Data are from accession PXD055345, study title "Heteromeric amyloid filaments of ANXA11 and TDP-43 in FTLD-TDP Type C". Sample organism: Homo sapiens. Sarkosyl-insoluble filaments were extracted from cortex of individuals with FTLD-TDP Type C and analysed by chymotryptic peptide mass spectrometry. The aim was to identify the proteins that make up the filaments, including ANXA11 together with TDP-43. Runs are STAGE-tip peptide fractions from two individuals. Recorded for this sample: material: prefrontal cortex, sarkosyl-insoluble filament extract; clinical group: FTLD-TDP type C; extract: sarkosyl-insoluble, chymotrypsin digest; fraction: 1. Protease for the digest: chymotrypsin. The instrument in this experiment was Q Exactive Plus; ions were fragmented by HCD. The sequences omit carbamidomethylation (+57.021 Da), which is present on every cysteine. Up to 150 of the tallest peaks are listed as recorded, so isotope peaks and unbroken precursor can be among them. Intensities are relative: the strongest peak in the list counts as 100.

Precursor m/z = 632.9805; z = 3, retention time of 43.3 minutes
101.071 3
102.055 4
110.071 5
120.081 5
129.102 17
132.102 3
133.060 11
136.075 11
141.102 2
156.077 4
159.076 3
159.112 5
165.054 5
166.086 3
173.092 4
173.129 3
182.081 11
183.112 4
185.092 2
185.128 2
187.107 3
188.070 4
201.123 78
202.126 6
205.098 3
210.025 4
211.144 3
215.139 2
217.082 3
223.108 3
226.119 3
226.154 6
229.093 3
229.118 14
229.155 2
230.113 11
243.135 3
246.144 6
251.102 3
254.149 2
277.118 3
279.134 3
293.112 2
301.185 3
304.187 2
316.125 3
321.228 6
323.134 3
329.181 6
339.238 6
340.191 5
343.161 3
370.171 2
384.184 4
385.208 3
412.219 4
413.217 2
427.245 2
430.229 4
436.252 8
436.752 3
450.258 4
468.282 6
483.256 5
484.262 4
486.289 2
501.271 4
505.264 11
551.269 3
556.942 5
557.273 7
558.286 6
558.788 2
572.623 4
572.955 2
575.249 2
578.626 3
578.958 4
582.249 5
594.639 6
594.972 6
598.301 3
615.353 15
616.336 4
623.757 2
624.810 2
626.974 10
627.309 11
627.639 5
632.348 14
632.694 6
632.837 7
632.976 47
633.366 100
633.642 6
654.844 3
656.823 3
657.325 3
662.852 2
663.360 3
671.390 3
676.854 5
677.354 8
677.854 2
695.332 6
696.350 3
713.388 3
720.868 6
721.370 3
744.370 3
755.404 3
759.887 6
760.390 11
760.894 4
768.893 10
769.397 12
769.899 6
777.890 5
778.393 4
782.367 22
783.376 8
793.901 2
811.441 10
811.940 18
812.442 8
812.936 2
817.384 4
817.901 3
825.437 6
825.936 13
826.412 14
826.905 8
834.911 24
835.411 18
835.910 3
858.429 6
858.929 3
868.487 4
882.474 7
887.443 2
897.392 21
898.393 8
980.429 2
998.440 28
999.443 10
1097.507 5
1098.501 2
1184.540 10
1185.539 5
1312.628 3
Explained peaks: y1 at 182.08, y4 at 582.25, y5 at 695.33, y6 at 782.37, y7 at 897.39, y8 at 998.44, y9 at 1097.51, y10 at 1184.54, y11 at 1312.63, y11^2 at 656.82, y12^2 at 720.87, y13^2 at 777.89, y14^2 at 834.91, y14^3 at 556.94, y15^3 at 594.64, b2 at 229.12, b3 at 343.16, b6 at 713.39, b10^2 at 558.29, b14^2 at 793.90, b15^2 at 858.43, y2-H2O at 293.11, y8-H2O at 980.43, a2 at 201.12, prec-H2O^3 at 626.97, prec^3 at 632.98, int(SV-CO) at 159.11, int(SV) at 187.11, int(TD) at 217.08, int(NN) at 229.09, Imm-E at 102.06, Imm-Y at 136.08, a2 isotope at 202.13, y14^3 isotope at 557.27, b10^2 isotope at 558.79, y15^3 isotope at 594.97, prec-H2O^3 isotope at 627.31, prec-H2O^3 2nd isotope at 627.64, y11^2 isotope at 657.33, y12^2 isotope at 721.37, y13^2 isotope at 778.39, y6 isotope at 783.38, y14^2 isotope at 835.41, y14^2 2nd isotope at 835.91, b15^2 isotope at 858.93, y7 isotope at 898.39, y8 isotope at 999.44, y9 isotope at 1098.50, y10 isotope at 1185.54
Peptide call: DINNKKSVTDSIRDEY
Confidence in the match: firm
Not ruled out: none close
Mods: none; Chemical formula: C79H129N23O31; Monoisotopic mass: 1895.9225 Da; Explained intensity: 44%; Bond coverage: 14 of 15; Protein match: Dynamin-1-like protein (DNM1L, O00429); Location: 251-266; Protein's organism: Homo sapiens; Stretches of unproven order: R13-D14